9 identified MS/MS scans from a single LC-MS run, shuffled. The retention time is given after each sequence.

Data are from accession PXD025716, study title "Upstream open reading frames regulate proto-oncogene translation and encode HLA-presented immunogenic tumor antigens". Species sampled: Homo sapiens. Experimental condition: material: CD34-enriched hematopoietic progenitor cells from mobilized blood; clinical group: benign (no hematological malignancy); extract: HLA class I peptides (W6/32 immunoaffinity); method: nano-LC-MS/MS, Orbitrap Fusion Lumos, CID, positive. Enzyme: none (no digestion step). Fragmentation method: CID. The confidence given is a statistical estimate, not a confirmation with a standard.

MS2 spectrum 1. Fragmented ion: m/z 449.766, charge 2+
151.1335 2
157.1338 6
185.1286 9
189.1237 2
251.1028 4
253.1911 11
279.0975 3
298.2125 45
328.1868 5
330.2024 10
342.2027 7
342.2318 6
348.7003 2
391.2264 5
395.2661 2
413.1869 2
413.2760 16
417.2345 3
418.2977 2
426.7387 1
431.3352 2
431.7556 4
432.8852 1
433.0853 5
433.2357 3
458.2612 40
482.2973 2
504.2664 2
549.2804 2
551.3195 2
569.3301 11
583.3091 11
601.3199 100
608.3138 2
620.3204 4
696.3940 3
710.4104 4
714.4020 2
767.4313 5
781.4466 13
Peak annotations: 330.2024 y3 +PTL, 417.2345 y4 +S, 504.2664 y5 +S, 601.3199 y6 +P, 714.4020 y7 +L, 185.1286 b2 +AL, 298.2125 b3 +L, 395.2661 b4 +P, 482.2973 b5 +S, 569.3301 b6 +S, 767.4313 b8 +PT, 583.3091 y6-H2O, 696.3940 y7-H2O, 551.3195 b6-H2O, 157.1338 a2
Matches: {"ALLPSSPTL": 0.99}
Probably co-isolated: LLDVPTAAV [z=2] - 189.1237 y2, 342.2027 b3, 458.2612 y5, 710.4104 b7, 781.4466 b8
Recorded at 67.4 min

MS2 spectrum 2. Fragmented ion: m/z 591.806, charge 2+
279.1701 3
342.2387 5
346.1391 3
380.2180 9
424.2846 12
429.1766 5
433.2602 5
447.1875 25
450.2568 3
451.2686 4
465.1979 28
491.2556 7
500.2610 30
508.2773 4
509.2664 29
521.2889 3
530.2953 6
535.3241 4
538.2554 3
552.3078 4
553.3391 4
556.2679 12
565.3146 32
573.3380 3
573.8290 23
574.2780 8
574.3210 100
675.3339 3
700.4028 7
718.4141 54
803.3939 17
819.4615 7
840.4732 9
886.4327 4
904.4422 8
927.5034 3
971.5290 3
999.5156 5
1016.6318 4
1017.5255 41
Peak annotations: 279.1701 y2 +LF, 380.2180 y3 +T, 508.2773 y4 +Q, 718.4141 y6 +PL, 819.4615 y7 +T, 465.1979 b4, 675.3339 b6 +PL, 803.3939 b7 +Q, 904.4422 b8 +T, 1017.5255 b9 +L, 491.2556 y4-NH3, 700.4028 y6-H2O, 346.1391 b3-H2O, 447.1875 b4-H2O, 886.4327 b8-H2O, 999.5156 b9-H2O
Matches: {"EYATPLQTLF": 0.99}
Recorded at 88.6 min

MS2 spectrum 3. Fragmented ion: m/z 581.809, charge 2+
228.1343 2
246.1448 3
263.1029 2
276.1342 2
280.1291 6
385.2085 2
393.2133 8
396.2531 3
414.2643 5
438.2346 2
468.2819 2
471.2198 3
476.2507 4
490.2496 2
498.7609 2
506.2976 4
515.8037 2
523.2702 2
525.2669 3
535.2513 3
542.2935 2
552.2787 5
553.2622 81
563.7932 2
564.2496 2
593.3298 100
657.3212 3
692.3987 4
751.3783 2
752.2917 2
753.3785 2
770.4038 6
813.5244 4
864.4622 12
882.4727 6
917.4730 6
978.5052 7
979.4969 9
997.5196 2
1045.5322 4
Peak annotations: 246.1448 y2 +QV, 393.2133 y3 +F, 506.2976 y4 +L, 593.3298 y5 +S, 692.3987 y6 +V, 471.2198 b5, 657.3212 b7 +VS, 770.4038 b8 +L, 917.4730 b9 +F, 1045.5322 b10 +Q, 228.1343 y2-H2O, 552.2787 b6-H2O, 553.2622 b6-NH3, 753.3785 b8-NH3, 276.1342 internal-FQ, 476.2507 internal-SLFQ
Matches: {"GLDNAVSLFQV": 0.99}
Recorded at 86.8 min

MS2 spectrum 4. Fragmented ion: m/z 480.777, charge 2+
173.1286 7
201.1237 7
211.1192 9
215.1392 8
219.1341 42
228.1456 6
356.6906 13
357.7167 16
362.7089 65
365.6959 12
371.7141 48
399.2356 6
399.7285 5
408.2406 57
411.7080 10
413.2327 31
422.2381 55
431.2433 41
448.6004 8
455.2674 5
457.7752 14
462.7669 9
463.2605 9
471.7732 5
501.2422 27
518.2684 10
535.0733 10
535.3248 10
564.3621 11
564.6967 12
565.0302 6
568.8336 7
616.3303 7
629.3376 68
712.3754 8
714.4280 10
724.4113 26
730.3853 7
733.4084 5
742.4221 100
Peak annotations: 219.1341 y2 +TV, 733.4084 y7, 228.1456 b2 +AR, 501.2422 b5 +SGE, 629.3376 b6 +K, 742.4221 b7 +I, 371.7141 b7 2+, 422.2381 b8 2+ +T, 201.1237 y2-H2O, 211.1192 b2-NH3, 724.4113 b7-H2O, 362.7089 b7-H2O 2+, 413.2327 b8-H2O 2+, 714.4280 a7, 471.7732 precursor-H2O 2+, 215.1392 internal-IT
Matches: {"ARSGEKITV": 0.99}
Recorded at 15.8 min

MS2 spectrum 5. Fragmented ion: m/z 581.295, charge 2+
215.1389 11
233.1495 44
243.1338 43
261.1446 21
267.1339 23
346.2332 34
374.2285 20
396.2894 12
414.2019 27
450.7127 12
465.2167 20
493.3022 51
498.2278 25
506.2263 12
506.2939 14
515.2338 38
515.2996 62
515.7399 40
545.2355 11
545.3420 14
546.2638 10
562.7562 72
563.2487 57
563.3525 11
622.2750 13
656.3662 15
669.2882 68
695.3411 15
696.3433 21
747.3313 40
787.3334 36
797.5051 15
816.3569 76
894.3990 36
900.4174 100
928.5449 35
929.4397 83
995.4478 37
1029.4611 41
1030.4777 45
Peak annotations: 233.1495 y2 +TL, 346.2332 y3 +I, 493.3022 y4 +F, 656.3662 y5 +Y, 506.2263 b4, 669.2882 b5 +Y, 816.3569 b6 +F, 929.4397 b7 +I, 215.1389 y2-H2O
Matches: {"VYDQYFITL": 0.99}
Probably co-isolated: QEVENFFTF [z=2] - 267.1339 y2, 414.2019 y3, 747.3313 b6, 894.3990 b7, 995.4478 b8
Recorded at 86.0 min

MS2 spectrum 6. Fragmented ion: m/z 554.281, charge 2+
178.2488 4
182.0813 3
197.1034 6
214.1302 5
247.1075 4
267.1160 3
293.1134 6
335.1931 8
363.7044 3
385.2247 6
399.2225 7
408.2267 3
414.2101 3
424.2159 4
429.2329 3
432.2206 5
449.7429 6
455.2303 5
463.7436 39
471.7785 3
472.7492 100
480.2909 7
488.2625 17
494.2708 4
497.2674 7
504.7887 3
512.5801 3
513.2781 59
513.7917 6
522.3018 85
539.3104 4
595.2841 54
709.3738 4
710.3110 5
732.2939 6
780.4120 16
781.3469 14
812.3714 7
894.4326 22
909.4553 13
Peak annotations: 182.0813 y1 +Y, 595.2841 y5, 710.3110 y6 +D, 781.3469 y7 +A, 894.4326 y8 +I, 214.1302 b2 +GR, 513.2781 b5 +IAD, 335.1931 b6 2+ +R, 363.7044 b7 2+ +G, 399.2225 b8 2+ +A, 463.7436 b9 2+ +E, 293.1134 y2-H2O, 197.1034 b2-NH3, 709.3738 b7-NH3, 780.4120 b8-NH3, 909.4553 b9-NH3, 455.2303 b9-NH3 2+, 414.2101 internal-RGAE
Matches: {"GRIADRGAEY": 0.99}
Recorded at 17.1 min

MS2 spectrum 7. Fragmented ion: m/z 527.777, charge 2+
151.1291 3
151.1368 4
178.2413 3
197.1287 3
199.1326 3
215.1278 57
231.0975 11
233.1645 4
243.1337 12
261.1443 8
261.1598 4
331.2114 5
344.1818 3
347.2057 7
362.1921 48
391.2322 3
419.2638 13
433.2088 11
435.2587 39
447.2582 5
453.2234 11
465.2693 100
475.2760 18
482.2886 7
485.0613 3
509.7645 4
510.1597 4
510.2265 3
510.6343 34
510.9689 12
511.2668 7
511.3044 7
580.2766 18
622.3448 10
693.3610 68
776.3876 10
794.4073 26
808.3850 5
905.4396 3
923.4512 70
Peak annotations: 261.1443 y2 +EL, 362.1921 y3 +T, 475.2760 y4 +L, 622.3448 y5 +F, 261.1598 b2 +FL, 433.2088 b4 +GD, 580.2766 b5 +F, 693.3610 b6 +L, 794.4073 b7 +T, 923.4512 b8 +E, 243.1337 y2-H2O, 344.1818 y3-H2O, 905.4396 b8-H2O, 233.1645 a2, 231.0975 internal-TE
Matches: {"FLGDFLTEL": 0.99}
Recorded at 100.9 min

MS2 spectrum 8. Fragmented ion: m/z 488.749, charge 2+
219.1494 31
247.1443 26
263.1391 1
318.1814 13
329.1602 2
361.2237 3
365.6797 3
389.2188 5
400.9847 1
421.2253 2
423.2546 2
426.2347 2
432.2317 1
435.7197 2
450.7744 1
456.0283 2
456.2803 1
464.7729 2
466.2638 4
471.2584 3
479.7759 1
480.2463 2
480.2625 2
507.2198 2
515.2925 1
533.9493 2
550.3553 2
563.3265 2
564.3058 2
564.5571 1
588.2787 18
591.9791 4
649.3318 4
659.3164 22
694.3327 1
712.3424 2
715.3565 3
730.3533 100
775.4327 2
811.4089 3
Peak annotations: 588.2787 y5, 659.3164 y6 +A, 730.3533 y7 +A, 365.6797 y7 2+, 247.1443 b2 +FV, 318.1814 b3 +A, 389.2188 b4 +A, 811.4089 b8, 712.3424 y7-H2O, 219.1494 a2, 361.2237 a4
Matches: {"FVAAPHSTF": 0.99}
Recorded at 39.7 min

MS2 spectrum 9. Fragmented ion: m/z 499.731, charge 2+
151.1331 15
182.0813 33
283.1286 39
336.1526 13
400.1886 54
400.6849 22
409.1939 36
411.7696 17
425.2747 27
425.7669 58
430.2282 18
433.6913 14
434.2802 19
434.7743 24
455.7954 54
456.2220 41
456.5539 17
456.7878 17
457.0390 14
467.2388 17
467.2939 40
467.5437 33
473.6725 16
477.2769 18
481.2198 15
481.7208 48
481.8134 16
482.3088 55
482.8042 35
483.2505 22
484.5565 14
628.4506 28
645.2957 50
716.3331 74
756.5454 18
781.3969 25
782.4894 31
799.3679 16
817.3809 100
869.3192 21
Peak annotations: 182.0813 y1 +Y, 283.1286 y2 +T, 645.2957 b6, 716.3331 b7 +A, 817.3809 b8 +T, 409.1939 b8 2+, 336.1526 y3-H2O, 799.3679 b8-H2O, 400.1886 b8-H2O 2+, 400.6849 b8-NH3 2+
Matches: {"SRNEGTATY": 0.99}
Recorded at 14.2 min